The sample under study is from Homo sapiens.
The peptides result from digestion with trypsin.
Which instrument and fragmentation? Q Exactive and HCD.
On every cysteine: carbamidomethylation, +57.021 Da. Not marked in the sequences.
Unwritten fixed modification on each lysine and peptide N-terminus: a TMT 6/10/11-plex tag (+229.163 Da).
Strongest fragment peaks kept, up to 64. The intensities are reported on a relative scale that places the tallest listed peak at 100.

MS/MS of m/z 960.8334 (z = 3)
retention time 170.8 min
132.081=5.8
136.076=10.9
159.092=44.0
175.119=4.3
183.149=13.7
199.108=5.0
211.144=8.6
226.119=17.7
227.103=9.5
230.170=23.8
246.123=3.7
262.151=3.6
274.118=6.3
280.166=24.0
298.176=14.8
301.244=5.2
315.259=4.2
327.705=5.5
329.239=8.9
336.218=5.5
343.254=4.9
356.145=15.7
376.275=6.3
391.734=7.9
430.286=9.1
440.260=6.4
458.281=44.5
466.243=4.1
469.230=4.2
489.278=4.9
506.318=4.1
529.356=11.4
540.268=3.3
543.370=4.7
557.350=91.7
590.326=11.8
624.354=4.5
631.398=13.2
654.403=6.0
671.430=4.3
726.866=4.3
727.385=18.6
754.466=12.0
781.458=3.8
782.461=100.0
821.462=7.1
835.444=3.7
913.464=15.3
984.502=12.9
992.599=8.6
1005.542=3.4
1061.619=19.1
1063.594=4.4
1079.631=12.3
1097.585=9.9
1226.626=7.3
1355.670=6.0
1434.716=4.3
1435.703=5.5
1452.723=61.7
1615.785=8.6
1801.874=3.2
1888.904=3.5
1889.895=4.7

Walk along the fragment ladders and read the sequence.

The precursor, m/z 960.8334 with charge state 3+, has neutral mass 2879.478 Da.

Start at 19.018 (water plus a proton) and follow the y series from the C-terminus:
y1 175.119: +156.101 = R
y2 262.151: +87.032 = S
y4 489.278: +227.127 = a gap that fits A + R, or L/I + N, or Q + V (order open)
y5 590.326: +101.048 = T
y6 727.385: +137.059 = H
y7 913.464: +186.079 = W
y8 984.502: +71.038 = A
y9 1097.585: +113.083 = L/I
y10 1226.626: +129.041 = E
y11 1355.670: +129.044 = E
y12 1452.723: +97.053 = P
y13 1615.785: +163.062 = Y
y14 1801.874: +186.089 = W
y15 1888.904: +87.030 = S
Going from the last y ion to the whole peptide (MH+): 991.58 = a gap, not read here

We read the b series from the N-terminus, starting from a proton (1.007):
b1 329.239: +328.232 = V with the terminal +229.16
b2 458.281: +129.042 = E
b3 557.350: +99.069 = V
b4 654.403: +97.053 = P
b5 782.461: +128.058 = Q
b7 992.599: +210.138 = a gap that fits L/I + P (order open)
b8 1079.631: +87.032 = S

So far the sequence reads VEVPQ{210.138}SWYPEELAWHT{227.127}SR, with masses in place of the unread parts. L is written for L/I.

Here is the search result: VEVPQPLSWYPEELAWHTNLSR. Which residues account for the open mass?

- PL: calculated 210.137, observed 210.138
- NL: calculated 227.127, observed 227.127
Its calculated mass is 2879.481 Da, and the precursor gives 2879.478.

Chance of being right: 99%
Assignments: {"imm(Y)": 136.076, "imm(W)": 159.092, "y1+": 175.119, "PL-CO internal": 183.149, "PE-CO internal": 199.108, "PL internal": 211.144, "PQ internal": 226.119, "PE internal": 227.103, "intact tag": 230.170, "SW-CO internal": 246.123, "y2+": 262.151, "SW internal": 274.118, "PLS-H2O internal": 280.166, "PLS internal": 298.176, "a1+": 301.244, "b1+": 329.239, "PEE internal": 356.145, "a2+": 430.286, "b2+": 458.281, "HTNL internal": 466.243, "PEEL internal": 469.230, "y4+": 489.278, "a3+": 529.356, "PEELA internal": 540.268, "b3+": 557.350, "y5+": 590.326, "b4+": 654.403, "y12++": 726.866, "y6+": 727.385, "a5+": 754.466, "b5+": 782.461, "y7+": 913.464, "y8+": 984.502, "b7+": 992.599, "b8-H2O+": 1061.619, "b8+": 1079.631, "y9+": 1097.585, "y10+": 1226.626, "y11+": 1355.670, "y12-H2O+": 1434.716, "y12-NH3+": 1435.703, "y12+": 1452.723, "y13+": 1615.785, "y14+": 1801.874, "y15+": 1888.904, "y15+ isotope": 1889.895}